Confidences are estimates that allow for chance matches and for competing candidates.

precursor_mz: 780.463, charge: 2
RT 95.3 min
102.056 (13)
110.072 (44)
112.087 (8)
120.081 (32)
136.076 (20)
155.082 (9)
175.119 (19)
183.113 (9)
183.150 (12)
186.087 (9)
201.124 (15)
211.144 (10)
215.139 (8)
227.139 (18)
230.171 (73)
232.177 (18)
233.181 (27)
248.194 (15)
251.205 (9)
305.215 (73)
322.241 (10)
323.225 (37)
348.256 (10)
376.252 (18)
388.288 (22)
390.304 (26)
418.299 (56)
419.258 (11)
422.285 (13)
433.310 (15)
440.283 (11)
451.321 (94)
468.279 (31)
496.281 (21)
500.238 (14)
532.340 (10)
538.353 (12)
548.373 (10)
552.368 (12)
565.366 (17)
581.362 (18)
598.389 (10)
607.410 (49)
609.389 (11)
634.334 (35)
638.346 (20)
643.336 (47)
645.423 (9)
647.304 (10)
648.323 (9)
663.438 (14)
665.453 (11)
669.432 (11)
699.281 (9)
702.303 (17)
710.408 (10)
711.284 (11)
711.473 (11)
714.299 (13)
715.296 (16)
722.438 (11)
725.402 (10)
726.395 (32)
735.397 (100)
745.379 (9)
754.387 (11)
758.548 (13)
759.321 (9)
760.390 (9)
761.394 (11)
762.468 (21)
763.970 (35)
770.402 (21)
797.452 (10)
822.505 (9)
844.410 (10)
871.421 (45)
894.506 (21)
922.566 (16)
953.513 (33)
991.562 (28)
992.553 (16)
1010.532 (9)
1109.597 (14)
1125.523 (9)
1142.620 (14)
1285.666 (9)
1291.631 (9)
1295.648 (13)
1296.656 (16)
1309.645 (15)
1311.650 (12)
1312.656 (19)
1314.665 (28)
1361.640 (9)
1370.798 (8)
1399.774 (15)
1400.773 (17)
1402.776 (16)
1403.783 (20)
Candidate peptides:
1) (+304.21)-IFC(+57.02)LDGVK(+304.21) | high
Matched intensity: 23% | Bonds covered: 7 of 7 | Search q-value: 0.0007 | Protein: Nicotinamide N-methyltransferase (NNMT, P40261) | Protein positions: 48-55 | Species: Homo sapiens | Observed mass: 1558.911 Da
Labelled peaks: y1 at 451.321 | y3 at 607.410 | y4 at 722.438 | y7 at 1142.620 | b1 at 418.299 | b2 at 565.366 | b3 at 725.402 | b5 at 953.513 | b6 at 1010.532 | b7 at 1109.597 | y1-H2O at 433.310 | a1 at 390.304 | imm F at 120.081 | intact tag at 305.215

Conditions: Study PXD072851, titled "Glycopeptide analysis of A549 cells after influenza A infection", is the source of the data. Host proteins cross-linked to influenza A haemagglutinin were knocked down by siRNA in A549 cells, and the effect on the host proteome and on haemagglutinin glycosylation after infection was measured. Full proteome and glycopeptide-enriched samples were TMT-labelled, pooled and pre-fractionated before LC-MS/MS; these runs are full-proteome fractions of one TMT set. Digestion of the proteins employed trypsin. These are HCD spectra.